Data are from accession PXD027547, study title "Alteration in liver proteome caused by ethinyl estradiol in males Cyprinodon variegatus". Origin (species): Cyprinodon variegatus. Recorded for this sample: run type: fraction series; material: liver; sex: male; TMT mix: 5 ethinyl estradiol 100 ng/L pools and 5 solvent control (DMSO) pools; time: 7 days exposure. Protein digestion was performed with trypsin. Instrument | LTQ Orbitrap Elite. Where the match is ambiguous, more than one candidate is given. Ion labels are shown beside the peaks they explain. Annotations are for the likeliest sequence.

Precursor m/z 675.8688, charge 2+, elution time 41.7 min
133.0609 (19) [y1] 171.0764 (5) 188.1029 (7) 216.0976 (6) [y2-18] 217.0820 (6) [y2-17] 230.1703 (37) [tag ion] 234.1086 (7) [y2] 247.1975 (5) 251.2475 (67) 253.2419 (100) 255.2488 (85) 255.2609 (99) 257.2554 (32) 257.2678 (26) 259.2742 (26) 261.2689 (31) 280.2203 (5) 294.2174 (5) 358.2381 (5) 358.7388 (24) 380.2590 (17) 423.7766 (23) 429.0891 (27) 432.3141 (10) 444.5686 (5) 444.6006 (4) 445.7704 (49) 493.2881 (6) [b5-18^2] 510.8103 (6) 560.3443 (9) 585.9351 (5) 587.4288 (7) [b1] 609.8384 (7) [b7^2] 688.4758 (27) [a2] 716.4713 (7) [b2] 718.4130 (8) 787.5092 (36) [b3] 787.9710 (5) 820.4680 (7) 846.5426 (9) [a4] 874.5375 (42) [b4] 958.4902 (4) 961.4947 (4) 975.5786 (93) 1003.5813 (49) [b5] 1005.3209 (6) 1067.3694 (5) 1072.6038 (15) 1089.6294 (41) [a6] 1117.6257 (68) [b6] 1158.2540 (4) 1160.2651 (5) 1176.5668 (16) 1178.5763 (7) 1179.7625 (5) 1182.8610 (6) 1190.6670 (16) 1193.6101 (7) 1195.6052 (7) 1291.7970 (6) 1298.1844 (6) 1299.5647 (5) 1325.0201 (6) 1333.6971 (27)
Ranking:
  [TMT6plex]-K[TMT6plex]EASENTN (0.99)
Modified residues: a TMT 6/10/11-plex tag on the N-terminus and a TMT 6/10/11-plex tag on K1 | Chemical formula: C50[13C]8H97N13[15N]2O21 | Theoretical neutral mass: 1349.7193 Da | Precursor mass error: +2.8 ppm | Backbone bonds with an ion: 7 of 7 | From protein: Nuclear protein 1b (A0A3Q2D0X7) | Measured neutral mass: 1349.723 Da | Termini: one end was not made by the enzyme